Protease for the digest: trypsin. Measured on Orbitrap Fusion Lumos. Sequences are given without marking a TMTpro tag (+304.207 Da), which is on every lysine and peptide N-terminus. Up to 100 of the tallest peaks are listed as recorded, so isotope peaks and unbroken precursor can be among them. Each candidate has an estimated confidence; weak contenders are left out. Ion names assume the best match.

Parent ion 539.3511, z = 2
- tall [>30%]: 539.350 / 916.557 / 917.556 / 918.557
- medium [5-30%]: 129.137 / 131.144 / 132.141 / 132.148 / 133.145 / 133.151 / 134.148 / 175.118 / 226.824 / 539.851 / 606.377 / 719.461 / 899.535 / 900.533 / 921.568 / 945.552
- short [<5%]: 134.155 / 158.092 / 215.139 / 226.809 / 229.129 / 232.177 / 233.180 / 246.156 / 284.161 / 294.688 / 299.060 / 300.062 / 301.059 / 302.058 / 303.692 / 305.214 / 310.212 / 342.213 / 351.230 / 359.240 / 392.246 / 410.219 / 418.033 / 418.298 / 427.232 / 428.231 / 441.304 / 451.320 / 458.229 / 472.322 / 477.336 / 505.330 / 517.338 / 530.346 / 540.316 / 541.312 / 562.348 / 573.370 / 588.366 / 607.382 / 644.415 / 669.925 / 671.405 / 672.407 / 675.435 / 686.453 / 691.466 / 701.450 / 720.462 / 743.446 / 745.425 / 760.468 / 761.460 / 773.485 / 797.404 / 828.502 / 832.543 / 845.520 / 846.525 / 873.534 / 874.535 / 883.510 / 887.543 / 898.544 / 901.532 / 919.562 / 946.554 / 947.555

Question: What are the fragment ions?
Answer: y1 175.118, y2 246.156, y3 359.240, y4 472.322, y5 573.370, y6 686.453, b1 392.246, b2 505.330, b3 606.377, b4 719.461, b5 832.543, y1-NH3 158.092, y2-NH3 229.129, y3-NH3 342.213, b3-H2O 588.366, b4-H2O 701.450, a2 477.336, a4 691.466, parent-H2O 2+ 530.346, parent 2+ 539.350, internal-LTLL 441.304, intact tag 305.214, reporter 129.137, reporter 131.144, reporter 132.141, reporter 132.148, reporter 133.145, reporter 133.151, reporter 134.148, reporter 134.155, parent 2+ isotope 539.851, b3 isotope 607.382, b4 isotope 720.462

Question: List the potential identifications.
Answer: SLTLLAR (confidence 0.99)

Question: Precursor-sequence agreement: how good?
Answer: The m/z calculates to 539.3512, so the error is -0.2 ppm.